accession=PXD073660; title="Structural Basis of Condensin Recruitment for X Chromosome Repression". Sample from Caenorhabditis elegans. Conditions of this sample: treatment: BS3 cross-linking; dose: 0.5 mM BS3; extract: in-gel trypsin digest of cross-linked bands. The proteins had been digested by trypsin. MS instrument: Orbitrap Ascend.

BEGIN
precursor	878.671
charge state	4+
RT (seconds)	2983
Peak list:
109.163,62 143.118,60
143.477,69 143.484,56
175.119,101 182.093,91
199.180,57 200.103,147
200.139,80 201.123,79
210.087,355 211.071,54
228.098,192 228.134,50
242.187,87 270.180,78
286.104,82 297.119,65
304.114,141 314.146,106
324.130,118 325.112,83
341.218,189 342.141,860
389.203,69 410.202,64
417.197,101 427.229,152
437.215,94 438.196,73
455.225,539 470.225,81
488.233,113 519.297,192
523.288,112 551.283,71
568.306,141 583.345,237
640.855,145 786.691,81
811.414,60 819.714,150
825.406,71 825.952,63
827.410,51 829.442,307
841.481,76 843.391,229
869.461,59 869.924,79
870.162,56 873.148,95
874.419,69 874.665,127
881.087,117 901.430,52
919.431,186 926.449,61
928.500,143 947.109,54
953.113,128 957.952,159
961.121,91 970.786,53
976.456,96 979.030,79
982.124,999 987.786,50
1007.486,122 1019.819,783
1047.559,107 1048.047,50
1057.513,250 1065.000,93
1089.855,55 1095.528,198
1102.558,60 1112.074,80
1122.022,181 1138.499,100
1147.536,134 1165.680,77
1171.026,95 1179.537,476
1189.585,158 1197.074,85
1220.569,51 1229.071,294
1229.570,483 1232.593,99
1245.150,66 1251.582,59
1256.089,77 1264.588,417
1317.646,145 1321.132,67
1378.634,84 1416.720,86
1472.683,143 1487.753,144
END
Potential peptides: {"(ac)-NANLISTDIAVDNDVNM(ox)EEDDKPGPSRPATVR": "40%"}
Measured neutral mass: 3510.655 Da
Peak labels:
- y27+++, 982.124
- b3+, 342.141
- y28+++, 1019.819
- b4+, 455.225
- y22++ 13C, 1229.570
- y21++, 1179.537
- y23++, 1264.588
- b2-H2O+, 210.087
- y22++, 1229.071
- y29+++, 1057.513
- y11++, 583.345
- y23+++, 843.391
- y30+++, 1095.528
- b2+, 228.098
- y10++, 519.297
- internal-NLI, 341.218
- y25+++, 919.431
- y20++, 1122.022
- y17++, 957.952
- a4+, 427.229
- y22+++, 819.714
- a2+, 200.103
- y12++, 640.855
- y27++, 1472.683
- b5+, 568.306
- internal-STD, 304.114
- y21-CH4SO++, 1147.536
- y26+++, 953.113
- p-NH3++++ 13C, 874.665
- y18++, 1007.486
- b3-H2O+, 324.130
- y24+++, 881.087
- a3+, 314.146
- internal-ISTD, 417.197
- y1+, 175.119
- y23-CH4SO++, 1232.593
- y21-NH3++, 1171.026
- b4-H2O+, 437.215
- y19++, 1065.000
- y22-CH4SO++, 1197.074
- y25++, 1378.634
- b3-NH3+, 325.112
- internal-STD-H2O, 286.104
- y21+++, 786.691
- internal-NL-CO, 200.139
- internal-IS, 201.123
- y11+, 1165.680
- b4-NH3+, 438.196
- b5-NH3+, 551.283
- p-NH3++++, 874.419
- y24++, 1321.132
- b2-NH3+, 211.071
- y15++, 827.410
- internal-NL, 228.134